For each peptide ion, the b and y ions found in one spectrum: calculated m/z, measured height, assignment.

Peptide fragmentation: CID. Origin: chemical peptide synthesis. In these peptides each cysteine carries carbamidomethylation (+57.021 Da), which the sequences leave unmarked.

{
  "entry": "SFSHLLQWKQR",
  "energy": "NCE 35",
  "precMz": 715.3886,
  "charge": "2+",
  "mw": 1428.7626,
  "masses": [303.178,431.272,459.199,486.293,554.822,572.283,598.338,617.352,628.333,671.873,685.367,745.410,813.425,858.494,971.578,999.505,1108.637,1127.600,1195.669,1255.658],
  "heights": [23,23,19,4,42,38,65,42,8,42,54,50,19,100,50,19,8,12,8,12],
  "ann": ["y2","y3","b4","y7(2+)","y8(2+)","b5","y9(2+)","y4","b10(2+)","y10(2+)","b6","y5","b7","y6","y7","b8","y8","b9","y9","b10"]
}

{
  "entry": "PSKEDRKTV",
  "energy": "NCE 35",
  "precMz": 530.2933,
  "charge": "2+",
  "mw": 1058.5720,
  "masses": [185.092,219.134,313.187,347.229,374.203,421.230,438.251,442.230,471.754,481.767,503.330,557.257,618.357,713.358,747.400,841.453,875.495,962.527],
  "heights": [3,6,12,6,6,65,65,21,100,74,94,24,21,12,38,6,24,6],
  "ann": ["b2","y2","b3","y3","y6(2+)","b7(2+)","y7(2+)","b4","b8(2+)","y8(2+)","y4","b5","y5","b6","y6","b7","y7","y8"]
}

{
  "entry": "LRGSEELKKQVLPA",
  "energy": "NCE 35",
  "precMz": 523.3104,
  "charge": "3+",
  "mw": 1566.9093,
  "masses": [187.108,336.669,392.258,393.211,414.246,448.800,457.259,513.321,543.289,585.336,634.870,655.414,672.331,691.412,785.415,913.510],
  "heights": [16,1,2,1,2,12,5,6,3,1,8,2,10,100,3,2],
  "ann": ["y2","b6(2+)","y7(2+)","b7(2+)","b4","y8(2+)","b8(2+)","y9(2+)","b5","b10(2+)","b11(2+)","y6","b6","b12(2+)","b7","b8"]
}

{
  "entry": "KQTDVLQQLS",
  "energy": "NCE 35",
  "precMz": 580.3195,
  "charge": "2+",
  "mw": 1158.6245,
  "masses": [219.134,257.161,343.198,347.193,358.208,407.227,471.256,473.235,475.251,527.798,572.304,588.335,685.388,687.404,802.430,813.446,903.478,941.505],
  "heights": [5,3,2,7,2,4,20,6,10,100,21,4,20,2,2,17,2,17],
  "ann": ["y2","b2","b6(2+)","y3","b3","b7(2+)","b8(2+)","b4","y4","b9(2+)","b5","y5","b6","y6","y7","b7","y8","b8"]
}

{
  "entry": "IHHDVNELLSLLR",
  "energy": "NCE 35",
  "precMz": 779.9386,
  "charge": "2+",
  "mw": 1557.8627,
  "masses": [251.150,388.209,401.287,488.319,503.236,536.283,586.338,601.403,602.305,636.341,654.867,714.487,716.347,723.397,843.530,845.390,957.573,958.474,1056.641,1071.558,1158.590,1171.668,1271.674,1308.727,1384.758],
  "heights": [12,6,3,6,4,2,3,5,6,3,100,9,4,29,3,3,15,9,14,6,1,33,1,59,4],
  "ann": ["b2","b3","y3","y4","b4","b9(2+)","y10(2+)","y5","b5","b11(2+)","y11(2+)","y6","b6","y12(2+)","y7","b7","y8","b8","y9","b9","b10","y10","b11","y11","b12"]
}